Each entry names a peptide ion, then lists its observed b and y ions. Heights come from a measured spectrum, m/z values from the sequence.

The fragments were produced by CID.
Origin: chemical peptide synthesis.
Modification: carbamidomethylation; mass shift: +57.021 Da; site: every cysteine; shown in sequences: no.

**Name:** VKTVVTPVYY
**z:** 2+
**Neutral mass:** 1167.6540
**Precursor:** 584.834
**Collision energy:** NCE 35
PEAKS
182.081 [110] (y1);
228.171 [40] (b2);
329.218 [20] (b3);
345.145 [380] (y2);
412.766 [20] (b8^2+);
428.287 [120] (b4);
494.297 [240] (b9^2+);
527.355 [889] (b5);
541.266 [480] (y4);
628.403 [410] (b6);
642.313 [999] (y5);
741.382 [70] (y6);
824.524 [519] (b8);
941.498 [110] (y8);
987.587 [430] (b9)

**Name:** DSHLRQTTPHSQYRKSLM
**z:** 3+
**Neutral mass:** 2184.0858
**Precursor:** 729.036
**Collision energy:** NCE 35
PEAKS
263.142 [277] (y2);
340.125 [111] (b3);
369.188 [28] (b6^2+);
399.221 [28] (y6^2+);
419.712 [55] (b7^2+);
453.209 [55] (b4);
470.236 [111] (b8^2+);
478.269 [83] (y4);
506.766 [139] (y8^2+);
518.762 [28] (b9^2+);
575.295 [139] (y9^2+);
587.292 [361] (b10^2+);
609.310 [111] (b5);
623.822 [999] (y10^2+);
630.808 [222] (b11^2+);
634.370 [111] (y5);
674.346 [139] (y11^2+);
694.837 [139] (b12^2+);
737.369 [55] (b6);
776.369 [83] (b13^2+);
788.899 [55] (y13^2+);
797.434 [277] (y6);
838.417 [83] (b7);
854.419 [194] (b14^2+);
866.949 [111] (y14^2+);
918.467 [166] (b15^2+);
923.491 [277] (y15^2+);
925.492 [333] (y7);
939.464 [555] (b8);
961.983 [28] (b16^2+);
992.021 [194] (y16^2+);
1012.524 [916] (y8);
1018.525 [55] (b17^2+);
1149.583 [166] (y9);
1173.576 [83] (b10);
1246.636 [250] (y10)

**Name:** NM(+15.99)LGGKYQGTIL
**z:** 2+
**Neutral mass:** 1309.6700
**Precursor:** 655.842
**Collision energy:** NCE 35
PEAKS
245.186 [151] (y2);
262.086 [302] (b2);
346.234 [19] (y3);
375.170 [245] (b3);
403.255 [57] (y4);
432.191 [113] (b4);
489.213 [57] (b5);
525.303 [773] (y10^2+);
531.314 [75] (y5);
533.753 [547] (b10^2+);
590.295 [999] (b11^2+);
598.821 [57] (y11^2+);
617.308 [151] (b6);
694.377 [57] (y6);
780.371 [132] (b7);
822.472 [38] (y7);
879.493 [151] (y8);
908.429 [245] (b8);
936.515 [547] (y9);
965.451 [57] (b9);
1049.599 [452] (y10);
1066.499 [320] (b10)

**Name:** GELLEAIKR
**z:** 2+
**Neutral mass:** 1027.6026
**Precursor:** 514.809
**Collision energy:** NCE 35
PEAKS
175.119 [160] (y1);
187.071 [160] (b2);
244.171 [30] (y4^2+);
300.155 [440] (b3);
303.214 [170] (y2);
308.692 [20] (y5^2+);
365.235 [290] (y6^2+);
413.239 [150] (b4);
416.298 [220] (y3);
421.777 [809] (y7^2+);
427.753 [30] (b8^2+);
486.298 [420] (y8^2+);
487.335 [749] (y4);
542.282 [60] (b5);
613.319 [100] (b6);
616.378 [999] (y5);
726.403 [100] (b7);
729.462 [619] (y6);
842.546 [190] (y7);
854.498 [40] (b8)

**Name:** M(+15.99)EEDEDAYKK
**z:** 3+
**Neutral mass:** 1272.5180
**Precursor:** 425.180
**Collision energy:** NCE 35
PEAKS
255.158 [636] (y4^2+);
277.085 [182] (b2);
312.671 [454] (y5^2+);
377.193 [726] (y6^2+);
406.128 [454] (b3);
434.706 [636] (y7^2+);
438.271 [182] (y3);
499.227 [999] (y8^2+);
509.308 [272] (y4);
521.155 [363] (b4);
563.749 [454] (y9^2+);
650.197 [182] (b5);
765.224 [182] (b6)

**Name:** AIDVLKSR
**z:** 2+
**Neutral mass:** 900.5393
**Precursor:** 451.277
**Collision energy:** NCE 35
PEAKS
175.119 [130] (y1);
185.128 [180] (b2);
252.169 [20] (y4^2+);
262.151 [180] (y2);
300.155 [360] (b3);
301.703 [130] (y5^2+);
359.216 [999] (y6^2+);
390.246 [390] (y3);
399.224 [230] (b4);
415.758 [270] (y7^2+);
503.330 [609] (y4);
512.308 [80] (b5);
602.398 [270] (y5);
640.403 [10] (b6);
717.425 [859] (y6);
727.435 [60] (b7)

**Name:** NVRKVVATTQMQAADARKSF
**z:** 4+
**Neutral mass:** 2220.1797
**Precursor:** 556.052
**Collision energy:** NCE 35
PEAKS
166.086 [50] (y1);
166.776 [10] (b4^3+);
185.614 [20] (b3^2+);
199.799 [10] (b5^3+);
214.119 [30] (b2);
241.798 [10] (y6^3+);
253.118 [50] (y2);
256.501 [10] (b7^3+);
269.161 [10] (y4^2+);
290.184 [120] (b8^3+);
299.195 [110] (b5^2+);
304.679 [549] (y5^2+);
331.842 [40] (y9^3+);
348.729 [120] (b6^2+);
362.193 [70] (y6^2+);
366.552 [10] (b10^3+);
370.220 [140] (b3);
375.522 [20] (y10^3+);
381.213 [30] (y3);
384.248 [90] (b7^2+);
397.711 [110] (y7^2+);
410.233 [40] (b11^3+);
418.208 [40] (y11^3+);
433.230 [130] (y8^2+);
434.772 [80] (b8^2+);
451.891 [60] (y12^3+);
452.919 [80] (b12^3+);
476.598 [200] (b13^3+);
485.296 [130] (b9^2+);
497.259 [150] (y9^2+);
498.315 [230] (b4);
500.277 [110] (b14^3+);
509.252 [50] (y14^3+);
537.314 [220] (y4);
538.619 [340] (b15^3+);
542.275 [150] (y15^3+);
549.325 [120] (b10^2+);
562.779 [170] (y10^2+);
575.298 [40] (y16^3+);
597.383 [210] (b5);
608.352 [220] (y5);
614.845 [220] (b11^2+);
617.996 [180] (y17^3+);
626.809 [190] (y11^2+);
657.030 [170] (b18^3+);
670.030 [280] (y18^3+);
677.333 [589] (y12^2+);
678.874 [330] (b12^2+);
686.041 [240] (b19^3+);
696.452 [180] (b6);
703.053 [70] (y19^3+);
714.393 [170] (b13^2+);
723.378 [280] (y6);
727.856 [999] (y13^2+);
749.912 [100] (b14^2+);
763.375 [939] (y14^2+);
767.489 [100] (b7);
794.416 [220] (y7);
807.425 [440] (b15^2+);
812.909 [290] (y15^2+);
862.443 [50] (y16^2+);
865.453 [250] (y8);
868.536 [40] (b8);
926.491 [10] (y17^2+);
969.584 [10] (b9);
993.511 [40] (y9);
1124.552 [10] (y10)

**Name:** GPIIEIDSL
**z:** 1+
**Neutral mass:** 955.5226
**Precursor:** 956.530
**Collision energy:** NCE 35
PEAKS
334.161 [30] (y3);
381.250 [80] (b4);
447.245 [50] (y4);
510.292 [360] (b5);
576.288 [110] (y5);
623.376 [859] (b6);
689.372 [230] (y6);
738.403 [929] (b7);
825.435 [999] (b8)

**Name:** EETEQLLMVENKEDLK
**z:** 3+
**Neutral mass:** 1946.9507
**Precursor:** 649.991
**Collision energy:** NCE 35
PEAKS
259.092 [30] (b2);
260.197 [76] (y2);
360.140 [30] (b3);
373.706 [91] (y6^2+);
375.224 [30] (y3);
438.227 [166] (y7^2+);
487.761 [288] (y8^2+);
489.183 [30] (b4);
504.266 [76] (y4);
553.282 [787] (y9^2+);
609.824 [726] (y10^2+);
617.241 [61] (b5);
632.361 [999] (y5);
666.366 [666] (y11^2+);
722.853 [151] (b12^2+);
730.325 [923] (b6);
746.404 [30] (y6);
787.374 [45] (b13^2+);
794.916 [590] (y13^2+);
843.409 [61] (b7);
844.888 [91] (b14^2+);
845.440 [636] (y14^2+);
875.447 [30] (y7);
901.430 [61] (b15^2+);
909.961 [30] (y15^2+);
1073.518 [76] (b9)

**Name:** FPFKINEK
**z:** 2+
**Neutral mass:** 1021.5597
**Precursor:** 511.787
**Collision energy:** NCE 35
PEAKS
147.113 [10] (y1);
245.128 [80] (b2);
276.155 [40] (y2);
374.213 [30] (b6^2+);
390.198 [210] (y3);
392.197 [40] (b3);
438.734 [999] (b7^2+);
503.282 [759] (y4);
520.292 [20] (b4);
631.377 [130] (y5);
633.376 [30] (b5);
747.419 [40] (b6);
778.446 [300] (y6);
875.499 [100] (y7);
876.461 [120] (b7)

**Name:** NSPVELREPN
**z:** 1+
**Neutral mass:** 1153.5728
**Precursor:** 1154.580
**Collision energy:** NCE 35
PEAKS
398.203 [10] (b4);
515.257 [40] (y4);
527.246 [30] (b5);
628.341 [859] (y5);
640.330 [20] (b6);
757.384 [60] (y6);
796.431 [569] (b7);
856.452 [20] (y7);
925.474 [869] (b8);
953.505 [160] (y8);
1022.527 [360] (b9);
1040.537 [999] (y9)